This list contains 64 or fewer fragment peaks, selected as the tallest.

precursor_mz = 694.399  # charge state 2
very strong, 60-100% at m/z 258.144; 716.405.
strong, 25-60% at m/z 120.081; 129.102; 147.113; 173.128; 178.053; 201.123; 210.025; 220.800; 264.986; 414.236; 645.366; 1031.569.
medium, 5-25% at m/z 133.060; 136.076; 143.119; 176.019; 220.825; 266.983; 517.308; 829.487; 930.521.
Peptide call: SLGVTTIAGAALSAR, secure
Mods: none; Chemical formula: C59H106N18O20; Monoisotopic mass: 1386.7831 Da; Share of listed intensity explained: 44%; Backbone bonds with an ion: 6 of 14; Precursor neutral mass: 1386.783 Da; Order not fixed by the main ion series: S1-L2, V4-T6, G9-A10, A11-R15
Peaks accounted for:
517.308,y5
645.366,y7
716.405,y8
829.487,y9
201.123,b2
258.144,b3
173.128,a2

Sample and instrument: Digestion enzyme: trypsin. Mass spectrometer: Orbitrap Fusion. Multiply charged fragments may be listed at their singly charged m/z, since the data were charge-deconvoluted.